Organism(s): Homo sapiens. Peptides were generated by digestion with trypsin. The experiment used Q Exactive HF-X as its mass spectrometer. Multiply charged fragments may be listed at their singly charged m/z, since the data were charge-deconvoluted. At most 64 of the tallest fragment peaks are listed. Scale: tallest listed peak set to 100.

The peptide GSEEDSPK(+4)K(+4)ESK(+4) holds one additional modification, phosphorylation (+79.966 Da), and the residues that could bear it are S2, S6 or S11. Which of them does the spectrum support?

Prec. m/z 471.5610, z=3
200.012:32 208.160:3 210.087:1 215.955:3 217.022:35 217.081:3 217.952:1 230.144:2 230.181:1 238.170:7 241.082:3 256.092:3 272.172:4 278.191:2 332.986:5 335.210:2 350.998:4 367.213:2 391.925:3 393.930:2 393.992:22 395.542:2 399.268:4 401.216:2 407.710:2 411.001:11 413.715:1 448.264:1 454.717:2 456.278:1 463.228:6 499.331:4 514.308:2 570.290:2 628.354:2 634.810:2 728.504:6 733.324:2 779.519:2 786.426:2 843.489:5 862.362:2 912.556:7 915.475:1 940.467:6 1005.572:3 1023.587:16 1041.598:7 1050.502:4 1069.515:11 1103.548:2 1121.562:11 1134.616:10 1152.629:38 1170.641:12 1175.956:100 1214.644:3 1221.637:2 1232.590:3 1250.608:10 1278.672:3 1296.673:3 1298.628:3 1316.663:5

The site that agrees with y9++ at 570.290 and y10++ at 634.810 is S6 and not S2. It is S6, and not S11, that fits y2 at 238.170, y4 at 499.331 and y6 at 728.504. The modification is located at S6, i.e. GSEEDS(ph)PK(+4)K(+4)ESK(+4).

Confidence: 99%
Peak annotations: 238.170 y2, 367.213 y3, 499.331 y4, 728.504 y6, 570.290 y9++, 634.810 y10++, 399.268 y7-H3PO4++, 912.556 y8-H3PO4, 1041.598 y9-H3PO4, 1121.562 y9-H2O, 1170.641 y10-H3PO4, 1250.608 y10-H2O, 256.092 b3-H2O